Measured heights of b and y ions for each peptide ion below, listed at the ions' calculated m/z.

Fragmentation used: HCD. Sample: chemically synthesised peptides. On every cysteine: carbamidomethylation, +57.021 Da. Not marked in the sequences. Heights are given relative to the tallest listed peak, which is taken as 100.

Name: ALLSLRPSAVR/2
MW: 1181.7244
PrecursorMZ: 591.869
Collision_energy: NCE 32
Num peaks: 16
175.12 100 y1
185.13 46 b2
298.21 13 b3
343.21 2 y6 2+
385.24 7 b4
399.75 6 y7 2+
432.26 3 y4
443.27 7 y8 2+
499.81 9 y9 2+
529.31 51 y5
556.35 3 y10 2+
654.43 22 b6
838.51 2 b8
909.55 13 b9
998.61 2 y9
1008.62 45 b10

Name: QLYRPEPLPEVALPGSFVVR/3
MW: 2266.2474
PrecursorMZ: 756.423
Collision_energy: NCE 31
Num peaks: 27
175.12 4 y1
242.15 2 b2
381.22 15 y7 2+
437.76 1 y8 2+
442.73 1 b7 2+
499.28 3 b8 2+
520.32 1 y4
547.80 3 b9 2+
561.31 2 b4
607.36 3 y5
612.32 12 b10 2+
635.86 1 y12 2+
661.86 7 b11 2+
664.38 9 y6
697.38 4 b12 2+
761.43 100 y7
787.41 6 b6
874.51 12 y8
945.55 14 y9
997.55 29 b8
1013.56 1 y18 2+
1044.62 4 y10
1173.66 2 y11
1223.64 6 b10
1270.72 4 y12
1393.75 3 b12
1506.83 2 b13

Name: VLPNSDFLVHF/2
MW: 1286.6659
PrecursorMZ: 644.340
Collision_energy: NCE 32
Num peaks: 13
166.09 20 y1
213.16 18 b2
303.15 68 y2
402.21 17 y3
515.30 9 y4
538.26 100 y9 2+
594.81 5 y10 2+
662.37 15 y5
773.38 26 b7
777.39 8 y6
864.43 36 y7
978.47 44 y8
1075.52 52 y9

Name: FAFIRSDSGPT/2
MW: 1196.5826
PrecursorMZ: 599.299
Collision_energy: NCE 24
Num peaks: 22
120.07 5 y1
217.12 87 y2
219.11 80 b2
274.14 21 y3
361.17 8 y4
366.18 31 b3
476.20 2 y5
479.27 4 b4
490.25 37 y9 2+
491.24 5 b9 2+
525.76 8 y10 2+
539.77 13 b10 2+
563.23 8 y6
635.37 14 b5
719.33 40 y7
722.40 3 b6
832.42 39 y8
837.43 18 b7
924.46 28 b8
979.48 100 y9
981.48 97 b9
1050.52 21 y10

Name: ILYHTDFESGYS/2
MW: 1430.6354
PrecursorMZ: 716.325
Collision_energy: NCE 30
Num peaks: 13
106.05 16 y1
227.18 16 b2
269.11 48 y2
326.13 6 y3
510.25 7 b8 2+
527.30 22 b4
553.76 6 b9 2+
628.35 19 b5
743.37 31 b6
890.44 36 b7
1019.48 47 b8
1106.52 20 b9
1163.54 100 b10

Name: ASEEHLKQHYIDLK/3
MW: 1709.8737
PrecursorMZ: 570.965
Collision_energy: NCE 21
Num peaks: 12
147.11 2 y1
159.08 1 b2
260.20 47 y2
530.76 3 b9 2+
612.29 2 b10 2+
647.87 2 y10 2+
651.37 1 y5
712.39 2 y11 2+
726.35 100 b12 2+
776.91 2 y12 2+
782.89 4 b13 2+
820.43 1 y13 2+